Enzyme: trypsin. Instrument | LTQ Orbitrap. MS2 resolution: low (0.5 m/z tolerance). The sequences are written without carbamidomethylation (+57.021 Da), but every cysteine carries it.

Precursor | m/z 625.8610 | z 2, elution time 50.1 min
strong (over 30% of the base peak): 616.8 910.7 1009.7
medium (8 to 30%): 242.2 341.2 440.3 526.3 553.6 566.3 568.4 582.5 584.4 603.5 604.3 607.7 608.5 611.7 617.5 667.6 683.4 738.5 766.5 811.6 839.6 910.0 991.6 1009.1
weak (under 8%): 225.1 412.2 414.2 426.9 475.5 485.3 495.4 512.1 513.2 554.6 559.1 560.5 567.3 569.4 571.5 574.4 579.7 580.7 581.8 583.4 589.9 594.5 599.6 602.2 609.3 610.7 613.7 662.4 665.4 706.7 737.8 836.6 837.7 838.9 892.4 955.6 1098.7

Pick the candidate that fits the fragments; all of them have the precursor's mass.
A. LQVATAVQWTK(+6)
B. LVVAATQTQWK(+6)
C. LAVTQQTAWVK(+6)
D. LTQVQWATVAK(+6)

Choose A, LQVATAVQWTK(+6).

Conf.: 99%
Peak annotations:
y3+ 440.3
y4+ 568.4
y5+ 667.6
y6+ 738.5
y7+ 839.6
y8+ 910.7
y9+ 1009.7
b2+ 242.2
b3+ 341.2
b4+ 412.2
b5+ 513.2
b6+ 584.4
b7+ 683.4
b8+ 811.6
b10+ 1098.7
y9-H2O+ 991.6
b2-NH3+ 225.1
b5-H2O+ 495.4
b6-H2O+ 566.3
b7-H2O+ 665.4
a5+ 485.3
prec-H2O++ 616.8